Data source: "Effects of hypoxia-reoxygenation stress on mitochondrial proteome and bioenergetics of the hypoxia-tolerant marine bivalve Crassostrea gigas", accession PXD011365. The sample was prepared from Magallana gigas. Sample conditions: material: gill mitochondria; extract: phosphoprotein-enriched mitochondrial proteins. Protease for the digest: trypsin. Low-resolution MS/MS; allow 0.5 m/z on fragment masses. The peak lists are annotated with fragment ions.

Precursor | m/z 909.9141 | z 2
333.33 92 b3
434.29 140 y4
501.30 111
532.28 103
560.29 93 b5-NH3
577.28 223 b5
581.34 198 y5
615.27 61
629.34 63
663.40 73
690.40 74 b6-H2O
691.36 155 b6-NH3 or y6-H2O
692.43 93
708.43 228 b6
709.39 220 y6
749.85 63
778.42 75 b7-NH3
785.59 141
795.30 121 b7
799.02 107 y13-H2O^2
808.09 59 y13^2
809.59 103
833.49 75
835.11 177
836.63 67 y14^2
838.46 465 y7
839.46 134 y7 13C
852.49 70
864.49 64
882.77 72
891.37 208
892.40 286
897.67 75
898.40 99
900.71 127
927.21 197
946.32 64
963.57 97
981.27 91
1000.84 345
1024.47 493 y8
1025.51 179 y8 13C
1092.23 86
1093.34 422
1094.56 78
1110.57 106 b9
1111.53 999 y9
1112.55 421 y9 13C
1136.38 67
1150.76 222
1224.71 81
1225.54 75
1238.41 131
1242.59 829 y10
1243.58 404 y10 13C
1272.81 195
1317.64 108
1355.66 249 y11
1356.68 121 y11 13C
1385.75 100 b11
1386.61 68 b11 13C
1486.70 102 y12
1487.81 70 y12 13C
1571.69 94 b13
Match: FGQMLMSWEQFGETK
Assignment confidence: 0.99
Could also be: none
Mods: none; Formula: C82H119N19O24S2; Calculated monoisotopic mass: 1817.8117 Da; Cleavages seen: 12 of 14; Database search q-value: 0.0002